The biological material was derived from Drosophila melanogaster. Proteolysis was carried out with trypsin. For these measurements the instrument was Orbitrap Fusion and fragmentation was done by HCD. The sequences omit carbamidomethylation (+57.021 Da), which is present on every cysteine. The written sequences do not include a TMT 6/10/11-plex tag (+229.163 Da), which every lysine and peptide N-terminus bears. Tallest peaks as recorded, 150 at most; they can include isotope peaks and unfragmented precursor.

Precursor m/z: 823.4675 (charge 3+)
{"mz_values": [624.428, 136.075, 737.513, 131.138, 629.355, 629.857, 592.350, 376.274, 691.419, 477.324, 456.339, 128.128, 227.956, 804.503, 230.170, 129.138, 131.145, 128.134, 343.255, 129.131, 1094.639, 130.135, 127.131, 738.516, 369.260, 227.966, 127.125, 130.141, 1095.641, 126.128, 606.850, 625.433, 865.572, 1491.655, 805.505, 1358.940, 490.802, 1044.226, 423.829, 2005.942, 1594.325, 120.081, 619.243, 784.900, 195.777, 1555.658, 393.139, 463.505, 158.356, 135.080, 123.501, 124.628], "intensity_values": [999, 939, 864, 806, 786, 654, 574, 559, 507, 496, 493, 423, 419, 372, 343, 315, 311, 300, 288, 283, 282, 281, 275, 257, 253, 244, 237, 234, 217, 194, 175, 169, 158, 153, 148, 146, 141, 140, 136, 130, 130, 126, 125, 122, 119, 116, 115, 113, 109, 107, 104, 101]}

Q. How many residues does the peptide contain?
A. A total of 17 residues.

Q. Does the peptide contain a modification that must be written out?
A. None to report.

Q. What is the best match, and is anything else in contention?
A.
1. ILPALQDNYMYLIVDTK (confidence 99%)

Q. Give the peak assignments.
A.
126.13	reporter ion
127.13	reporter ion
127.13	reporter ion
128.13	reporter ion
128.13	reporter ion
129.13	reporter ion
129.14	reporter ion
130.14	reporter ion
130.14	reporter ion
131.14	reporter ion
131.15	reporter ion
136.08	imm Y
230.17	intact tag
343.26	b1
376.27	y1
393.14	internal DNY
456.34	b2
477.32	y2
592.35	y3
624.43	b4
625.43	b4 13C
691.42	y4
737.51	b5
738.52	b5 13C
804.50	y5
805.51	y5 13C
865.57	b6
1094.64	b8
1095.64	b8 13C

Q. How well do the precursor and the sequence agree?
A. m/z (calc) = 823.4673; error = +0.2 ppm.

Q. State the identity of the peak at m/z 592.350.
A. Ion y3 is the peak at m/z 592.350: the last 3 residues (DTK), charge 1+.